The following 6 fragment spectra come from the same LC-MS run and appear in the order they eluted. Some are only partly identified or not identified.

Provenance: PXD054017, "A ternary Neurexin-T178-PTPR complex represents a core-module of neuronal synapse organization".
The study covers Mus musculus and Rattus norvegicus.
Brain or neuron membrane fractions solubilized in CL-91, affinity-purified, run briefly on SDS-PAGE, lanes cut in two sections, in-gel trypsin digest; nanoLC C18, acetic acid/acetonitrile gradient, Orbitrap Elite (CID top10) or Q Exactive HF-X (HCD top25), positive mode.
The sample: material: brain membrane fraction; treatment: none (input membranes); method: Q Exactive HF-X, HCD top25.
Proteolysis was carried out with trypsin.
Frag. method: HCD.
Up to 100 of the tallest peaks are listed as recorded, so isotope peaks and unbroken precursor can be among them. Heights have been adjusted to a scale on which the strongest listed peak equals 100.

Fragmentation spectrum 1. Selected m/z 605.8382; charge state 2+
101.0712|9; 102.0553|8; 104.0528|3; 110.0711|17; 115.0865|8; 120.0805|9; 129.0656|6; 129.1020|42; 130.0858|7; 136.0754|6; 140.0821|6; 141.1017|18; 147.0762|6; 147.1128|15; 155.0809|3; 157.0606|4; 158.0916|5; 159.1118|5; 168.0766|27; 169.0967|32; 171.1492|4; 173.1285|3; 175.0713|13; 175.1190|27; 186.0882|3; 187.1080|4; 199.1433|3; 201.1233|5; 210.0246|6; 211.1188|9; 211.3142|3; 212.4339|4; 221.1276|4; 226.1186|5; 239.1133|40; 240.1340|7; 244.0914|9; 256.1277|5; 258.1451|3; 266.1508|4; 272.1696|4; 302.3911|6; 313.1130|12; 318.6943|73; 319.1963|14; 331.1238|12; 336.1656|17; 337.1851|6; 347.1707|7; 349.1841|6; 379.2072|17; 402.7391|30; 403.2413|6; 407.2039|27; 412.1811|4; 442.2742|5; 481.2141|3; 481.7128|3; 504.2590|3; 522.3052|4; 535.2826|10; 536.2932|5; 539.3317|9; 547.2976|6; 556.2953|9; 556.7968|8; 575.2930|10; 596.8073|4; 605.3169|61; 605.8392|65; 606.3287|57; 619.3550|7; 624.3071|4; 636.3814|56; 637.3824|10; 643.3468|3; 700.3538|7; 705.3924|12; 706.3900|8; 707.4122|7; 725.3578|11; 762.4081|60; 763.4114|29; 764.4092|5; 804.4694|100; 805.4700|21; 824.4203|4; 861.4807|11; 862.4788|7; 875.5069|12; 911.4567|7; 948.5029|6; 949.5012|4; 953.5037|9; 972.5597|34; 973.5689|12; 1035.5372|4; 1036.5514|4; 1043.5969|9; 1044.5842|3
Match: not identified

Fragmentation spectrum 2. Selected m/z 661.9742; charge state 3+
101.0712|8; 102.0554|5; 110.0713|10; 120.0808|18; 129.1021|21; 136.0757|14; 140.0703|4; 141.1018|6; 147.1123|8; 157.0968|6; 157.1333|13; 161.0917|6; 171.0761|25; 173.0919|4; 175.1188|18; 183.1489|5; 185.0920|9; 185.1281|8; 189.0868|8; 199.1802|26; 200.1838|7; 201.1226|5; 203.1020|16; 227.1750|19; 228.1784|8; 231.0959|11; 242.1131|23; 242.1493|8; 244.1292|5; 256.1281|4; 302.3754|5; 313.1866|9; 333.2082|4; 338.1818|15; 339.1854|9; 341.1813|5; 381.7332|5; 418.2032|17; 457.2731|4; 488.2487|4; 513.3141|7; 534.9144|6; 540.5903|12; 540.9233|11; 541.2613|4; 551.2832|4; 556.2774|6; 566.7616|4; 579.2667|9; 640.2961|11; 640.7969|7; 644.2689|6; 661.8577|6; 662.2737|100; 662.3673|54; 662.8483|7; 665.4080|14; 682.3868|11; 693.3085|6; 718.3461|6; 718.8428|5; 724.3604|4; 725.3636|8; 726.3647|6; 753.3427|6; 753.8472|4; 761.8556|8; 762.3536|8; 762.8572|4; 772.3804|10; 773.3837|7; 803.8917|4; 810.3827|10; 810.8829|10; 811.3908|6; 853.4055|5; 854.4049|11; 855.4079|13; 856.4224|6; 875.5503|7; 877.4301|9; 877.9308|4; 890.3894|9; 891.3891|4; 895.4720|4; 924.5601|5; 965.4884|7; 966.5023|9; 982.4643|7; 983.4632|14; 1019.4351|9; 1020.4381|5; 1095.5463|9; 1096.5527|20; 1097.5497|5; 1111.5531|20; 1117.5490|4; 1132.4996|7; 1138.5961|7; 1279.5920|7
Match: unassigned

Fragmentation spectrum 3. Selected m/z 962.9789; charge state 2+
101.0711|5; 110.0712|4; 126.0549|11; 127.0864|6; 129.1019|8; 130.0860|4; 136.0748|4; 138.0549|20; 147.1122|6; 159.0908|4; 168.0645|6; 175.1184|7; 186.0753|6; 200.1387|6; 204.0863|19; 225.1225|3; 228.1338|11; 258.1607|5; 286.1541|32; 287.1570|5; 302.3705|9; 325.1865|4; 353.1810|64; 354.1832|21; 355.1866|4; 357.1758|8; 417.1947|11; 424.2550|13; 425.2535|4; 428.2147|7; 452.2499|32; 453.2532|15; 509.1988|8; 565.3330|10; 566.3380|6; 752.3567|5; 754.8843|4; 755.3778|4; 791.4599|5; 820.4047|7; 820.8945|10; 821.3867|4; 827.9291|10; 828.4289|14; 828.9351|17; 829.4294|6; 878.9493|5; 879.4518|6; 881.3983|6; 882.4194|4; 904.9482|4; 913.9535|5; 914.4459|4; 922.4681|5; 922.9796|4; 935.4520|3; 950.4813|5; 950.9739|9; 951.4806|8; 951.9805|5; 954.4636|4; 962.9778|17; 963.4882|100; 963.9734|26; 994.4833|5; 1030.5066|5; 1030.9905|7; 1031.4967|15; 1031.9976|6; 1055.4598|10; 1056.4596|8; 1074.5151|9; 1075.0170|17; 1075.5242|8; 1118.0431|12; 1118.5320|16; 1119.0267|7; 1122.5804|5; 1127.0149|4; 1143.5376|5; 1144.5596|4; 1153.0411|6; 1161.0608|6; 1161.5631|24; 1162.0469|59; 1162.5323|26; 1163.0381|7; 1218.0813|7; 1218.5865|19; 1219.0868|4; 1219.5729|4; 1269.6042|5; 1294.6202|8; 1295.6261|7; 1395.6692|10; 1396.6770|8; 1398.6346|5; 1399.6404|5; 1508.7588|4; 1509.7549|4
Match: VWMLTGDKLETATC(+57.02)TAK (confidence 99%)
Modified residues: carbamidomethylation on C14; Precursor mass error: -0.1 ppm; Share of listed intensity explained: 18%; Order not fixed by the main ion series: V1-W2, G6-D7, T11-A16
Ions assigned:
* 129.1019 = y1-H2O
* 130.0860 = y1-NH3
* 147.1122 = y1
* 159.0908 = imm W
* 200.1387 = y2-H2O
* 258.1607 = a2
* 286.1541 = b2
* 287.1570 = b2 iso1
* 417.1947 = b3
* 752.3567 = y7
* 754.8843 = y14++
* 755.3778 = y14++ iso1
* 820.4047 = y15++
* 820.8945 = y15++ iso1
* 821.3867 = y15++ iso2
* 881.3983 = y8
* 954.4636 = precursor-NH3++
* 962.9778 = precursor++
* 994.4833 = y9
* 1122.5804 = y10
* 1294.6202 = y12
* 1295.6261 = y12 iso1
* 1395.6692 = y13
* 1396.6770 = y13 iso1
* 1508.7588 = y14
* 1509.7549 = y14 iso1

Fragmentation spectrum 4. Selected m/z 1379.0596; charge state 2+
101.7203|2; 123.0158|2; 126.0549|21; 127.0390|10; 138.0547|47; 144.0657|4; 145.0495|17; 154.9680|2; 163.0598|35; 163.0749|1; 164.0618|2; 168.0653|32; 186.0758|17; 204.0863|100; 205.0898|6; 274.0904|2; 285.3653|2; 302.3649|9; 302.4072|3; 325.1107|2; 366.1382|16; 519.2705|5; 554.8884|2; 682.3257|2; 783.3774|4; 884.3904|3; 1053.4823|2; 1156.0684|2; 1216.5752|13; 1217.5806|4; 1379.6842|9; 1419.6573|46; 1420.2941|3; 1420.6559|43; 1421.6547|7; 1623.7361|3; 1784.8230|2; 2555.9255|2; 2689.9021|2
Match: not identified

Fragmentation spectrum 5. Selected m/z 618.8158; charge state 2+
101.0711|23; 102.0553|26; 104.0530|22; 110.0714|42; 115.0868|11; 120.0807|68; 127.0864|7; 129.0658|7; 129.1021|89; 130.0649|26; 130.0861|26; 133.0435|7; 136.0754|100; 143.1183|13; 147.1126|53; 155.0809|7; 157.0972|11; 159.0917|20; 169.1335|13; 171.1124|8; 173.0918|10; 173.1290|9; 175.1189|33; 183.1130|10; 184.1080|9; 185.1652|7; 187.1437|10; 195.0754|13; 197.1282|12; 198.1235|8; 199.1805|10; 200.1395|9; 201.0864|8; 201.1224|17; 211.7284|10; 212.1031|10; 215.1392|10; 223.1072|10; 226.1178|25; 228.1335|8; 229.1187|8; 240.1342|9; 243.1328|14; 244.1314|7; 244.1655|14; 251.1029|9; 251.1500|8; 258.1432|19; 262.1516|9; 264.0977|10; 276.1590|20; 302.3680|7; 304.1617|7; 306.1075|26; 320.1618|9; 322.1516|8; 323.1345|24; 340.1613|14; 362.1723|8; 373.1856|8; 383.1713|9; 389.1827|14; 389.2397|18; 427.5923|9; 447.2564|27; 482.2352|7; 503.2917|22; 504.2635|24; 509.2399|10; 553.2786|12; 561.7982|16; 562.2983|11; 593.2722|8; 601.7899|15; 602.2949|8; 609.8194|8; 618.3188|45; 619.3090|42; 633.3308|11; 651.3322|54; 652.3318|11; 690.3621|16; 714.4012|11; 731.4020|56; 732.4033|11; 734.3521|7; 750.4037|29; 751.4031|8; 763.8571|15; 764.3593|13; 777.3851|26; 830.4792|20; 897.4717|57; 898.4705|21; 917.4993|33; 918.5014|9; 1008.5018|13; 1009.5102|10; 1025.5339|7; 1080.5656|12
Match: NPQFVFDIEK (confidence 99%)
Modified residues: none; Precursor mass error: -1.3 ppm; Share of listed intensity explained: 41%; Order not fixed by the main ion series: none
Ions assigned:
* 101.0711 = imm Q
* 102.0553 = imm E
* 120.0807 = imm F
* 129.1021 = y1-H2O
* 130.0861 = y1-NH3
* 147.1126 = y1
* 184.1080 = a2
* 195.0754 = b2-NH3
* 212.1031 = b2
* 258.1432 = y2-H2O
* 276.1590 = y2
* 322.1516 = b3-H2O
* 323.1345 = b3-NH3
* 340.1613 = b3
* 362.1723 = internal-VFD
* 373.1856 = internal-PQF
* 389.2397 = y3
* 504.2635 = y4
* 509.2399 = internal-FVFD
* 553.2786 = y9-NH3++
* 561.7982 = y9++
* 562.2983 = y9++ iso1
* 609.8194 = precursor-H2O++
* 633.3308 = y5-H2O
* 651.3322 = y5
* 652.3318 = y5 iso1
* 734.3521 = internal-PQFVFD
* 750.4037 = y6
* 751.4031 = y6 iso1
* 897.4717 = y7
* 898.4705 = y7 iso1
* 1008.5018 = y8-NH3
* 1009.5102 = y8-NH3 iso1
* 1025.5339 = y8

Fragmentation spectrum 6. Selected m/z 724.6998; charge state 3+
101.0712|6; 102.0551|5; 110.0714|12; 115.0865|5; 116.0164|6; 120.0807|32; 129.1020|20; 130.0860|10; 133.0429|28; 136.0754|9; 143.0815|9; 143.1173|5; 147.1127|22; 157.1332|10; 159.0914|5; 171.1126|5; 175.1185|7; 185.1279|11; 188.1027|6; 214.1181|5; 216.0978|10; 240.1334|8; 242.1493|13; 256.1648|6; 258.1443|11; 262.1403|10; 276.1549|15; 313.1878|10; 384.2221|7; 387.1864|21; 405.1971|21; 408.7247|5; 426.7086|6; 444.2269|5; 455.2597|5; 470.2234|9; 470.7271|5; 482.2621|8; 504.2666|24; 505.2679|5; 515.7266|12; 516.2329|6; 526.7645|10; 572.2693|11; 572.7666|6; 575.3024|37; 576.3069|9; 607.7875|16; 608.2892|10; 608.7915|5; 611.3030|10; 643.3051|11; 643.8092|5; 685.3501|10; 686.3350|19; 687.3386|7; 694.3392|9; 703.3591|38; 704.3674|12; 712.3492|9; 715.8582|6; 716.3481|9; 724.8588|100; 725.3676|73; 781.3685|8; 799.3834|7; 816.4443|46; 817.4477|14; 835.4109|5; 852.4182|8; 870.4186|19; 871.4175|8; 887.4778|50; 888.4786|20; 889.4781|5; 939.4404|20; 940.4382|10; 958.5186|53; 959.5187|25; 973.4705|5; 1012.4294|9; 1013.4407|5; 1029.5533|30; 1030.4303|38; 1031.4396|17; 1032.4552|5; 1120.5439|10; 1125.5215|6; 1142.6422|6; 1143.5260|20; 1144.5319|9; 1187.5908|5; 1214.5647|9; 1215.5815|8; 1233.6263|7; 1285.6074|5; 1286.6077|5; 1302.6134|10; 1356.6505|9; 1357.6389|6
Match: (-17.03)-QKLEETSAC(+57.02)LAAALQAVEEK (confidence 99%)
Modified residues: cyclisation to pyroglutamate on the N-terminus and carbamidomethylation on C9; Precursor mass error: -0.2 ppm; Share of listed intensity explained: 67%; Order not fixed by the main ion series: Q1-K2, L3-E4
Ions assigned:
* 101.0712 = imm Q
* 102.0551 = imm E
* 115.0865 = internal-AA-CO
* 129.1020 = y1-H2O
* 130.0860 = y1-NH3
* 133.0429 = imm C(cam)
* 143.0815 = internal-AA
* 143.1173 = internal-AV-CO
* 147.1127 = y1
* 157.1332 = internal-LA-CO
* 171.1126 = internal-AV
* 185.1279 = internal-LA
* 214.1181 = internal-AAA
* 240.1334 = b2
* 242.1493 = internal-LQ
* 256.1648 = internal-LAA
* 258.1443 = y2-H2O
* 276.1549 = y2
* 313.1878 = internal-ALQ
* 384.2221 = internal-AALQ
* 387.1864 = y3-H2O
* 405.1971 = y3
* 408.7247 = y7++
* 426.7086 = b8-H2O++
* 482.2621 = b4
* 504.2666 = y4
* 505.2679 = y4 iso1
* 515.7266 = b9++
* 516.2329 = b9++ iso1
* 572.2693 = b10++
* 572.7666 = b10++ iso1
* 575.3024 = y5
* 576.3069 = y5 iso1
* 607.7875 = b11++
* 608.2892 = b11++ iso1
* 608.7915 = b11++ iso2
* 611.3030 = b5
* 643.3051 = b12++
* 643.8092 = b12++ iso1
* 685.3501 = y6-H2O
* 686.3350 = y6-NH3
* 687.3386 = y6-NH3 iso1
* 694.3392 = b6-H2O
* 703.3591 = y6
* 704.3674 = y6 iso1
* 712.3492 = b6
* 799.3834 = b7
* 816.4443 = y7
* 817.4477 = y7 iso1
* 852.4182 = b8-H2O
* 870.4186 = b8
* 871.4175 = b8 iso1
* 887.4778 = y8
* 888.4786 = y8 iso1
* 889.4781 = y8 iso2
* 958.5186 = y9
* 959.5187 = y9 iso1
* 1012.4294 = b9-H2O
* 1013.4407 = b9-H2O iso1
* 1029.5533 = y10
* 1125.5215 = b10-H2O
* 1142.6422 = y11
* 1143.5260 = b10
* 1144.5319 = b10 iso1
* 1214.5647 = b11
* 1215.5815 = b11 iso1
* 1285.6074 = b12
* 1286.6077 = b12 iso1
* 1356.6505 = b13
* 1357.6389 = b13 iso1